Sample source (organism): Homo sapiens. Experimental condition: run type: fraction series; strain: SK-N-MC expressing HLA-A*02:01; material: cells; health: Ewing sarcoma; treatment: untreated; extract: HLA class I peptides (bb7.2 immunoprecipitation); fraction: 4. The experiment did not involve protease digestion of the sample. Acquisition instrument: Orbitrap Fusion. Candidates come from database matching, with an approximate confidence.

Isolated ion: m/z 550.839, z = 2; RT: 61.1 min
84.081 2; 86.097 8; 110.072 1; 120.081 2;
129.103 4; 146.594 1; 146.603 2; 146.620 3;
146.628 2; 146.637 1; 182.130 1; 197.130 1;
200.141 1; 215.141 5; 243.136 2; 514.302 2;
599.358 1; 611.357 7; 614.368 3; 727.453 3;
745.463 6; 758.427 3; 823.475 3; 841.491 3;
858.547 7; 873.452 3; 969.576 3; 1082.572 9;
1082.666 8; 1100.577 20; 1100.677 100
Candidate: ELISRLEKL
Probability: 99%
Close rivals: none found
Chemical formula: C49H89N13O15
Calculated monoisotopic mass: 1099.6601 Da
Backbone bonds with an ion: 5 of 8
Order taken from the database: E1-L2, S4-R5, L6-E7
Ions assigned:
84.081 2 <immonium K-NH3>; 86.097 8 <immonium L/I>; 110.072 1 <n/a>; 120.081 2 <n/a>;
129.103 4 <n/a>; 146.594 1 <n/a>; 146.603 2 <n/a>; 146.620 3 <n/a>;
146.628 2 <n/a>; 146.637 1 <n/a>; 182.130 1 <n/a>; 197.130 1 <n/a>;
200.141 1 <n/a>; 215.141 5 <a2>; 243.136 2 <b2>; 514.302 2 <n/a>;
599.358 1 <b5>; 611.357 7 <n/a>; 614.368 3 <n/a>; 727.453 3 <y6-H2O>;
745.463 6 <y6>; 758.427 3 <n/a>; 823.475 3 <b7-H2O>; 841.491 3 <b7>;
858.547 7 <y7>; 873.452 3 <n/a>; 969.576 3 <b8>; 1082.572 9 <n/a>;
1082.666 8 <n/a>; 1100.577 20 <n/a>; 1100.677 100 <parent>
Likely co-fragmented peptide: QVDFPPREI, 2+, precursor 550.79. Ions: y4 514.302, y5 611.357, y6 758.427, y7 873.452